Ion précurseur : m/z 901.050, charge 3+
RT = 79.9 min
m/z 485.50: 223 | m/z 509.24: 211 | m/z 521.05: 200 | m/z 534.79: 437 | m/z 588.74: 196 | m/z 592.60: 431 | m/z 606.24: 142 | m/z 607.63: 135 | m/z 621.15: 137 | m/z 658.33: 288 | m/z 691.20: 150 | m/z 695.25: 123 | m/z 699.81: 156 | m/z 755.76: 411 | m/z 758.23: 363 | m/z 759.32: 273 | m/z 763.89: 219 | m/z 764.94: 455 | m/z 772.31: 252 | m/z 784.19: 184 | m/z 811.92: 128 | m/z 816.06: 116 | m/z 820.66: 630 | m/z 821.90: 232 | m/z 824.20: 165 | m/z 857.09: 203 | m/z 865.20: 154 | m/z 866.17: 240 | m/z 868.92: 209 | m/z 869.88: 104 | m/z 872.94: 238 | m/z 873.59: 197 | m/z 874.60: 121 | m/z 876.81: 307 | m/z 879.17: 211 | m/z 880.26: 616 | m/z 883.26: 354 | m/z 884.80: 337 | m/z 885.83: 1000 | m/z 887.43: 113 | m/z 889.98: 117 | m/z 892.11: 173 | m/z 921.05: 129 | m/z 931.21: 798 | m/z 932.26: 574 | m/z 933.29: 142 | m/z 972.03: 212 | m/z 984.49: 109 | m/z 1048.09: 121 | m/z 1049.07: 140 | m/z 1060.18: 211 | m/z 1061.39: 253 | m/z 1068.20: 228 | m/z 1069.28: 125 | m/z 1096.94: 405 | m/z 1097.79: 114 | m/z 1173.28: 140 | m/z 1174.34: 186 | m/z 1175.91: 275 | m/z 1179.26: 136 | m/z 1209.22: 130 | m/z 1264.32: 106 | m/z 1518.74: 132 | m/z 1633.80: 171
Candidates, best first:
* [+229.1629]-DGPPVENEMFFC[+57.0215]QHC[+57.0215]DYGNR [90%]
Modifications: a TMT 6/10/11-plex tag on the N-terminus, carbamidomethylation on C12 and carbamidomethylation on C15 | Elemental formula: C112[13C]4H166N31[15N]O37S3 | Calculated mass: 2700.1358 Da | Share of listed intensity explained: 10% | Bond coverage: 7 of 19 | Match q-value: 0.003 | From protein: Zinc finger protein 462 (ZNF462, Q96JM2) | Protein positions: 1184-1203 | Organism: Homo sapiens | Precursor neutral mass: 2700.128 Da | Residues whose order the peaks leave open: G2-V5, E6-N7, E8-F11, C12-H14, C15-D16, Y17-N19
Fragment matches: y(4)+ (509.24); y(13)+++ (588.74); y(5)-H2O+ (606.24); b(5)+ (695.25); y(6)+ (784.19); b(16)++ (1096.94); y(19)++ (1179.26); y(9)+ (1209.22); b(19)++ (1264.32)

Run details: The sample analysed here came from Homo sapiens. Recorded for this sample: run type: fraction series; material: hiPSC-derived pancreatic endocrine cells and adult pancreatic islets (mixed in TMT pool); extract: basic pH reversed-phase peptide fraction. Digestion protease: trypsin. MS/MS on Orbitrap Fusion, fragmentation by CID. Fragments were measured at unit resolution, so match them within 0.5 m/z.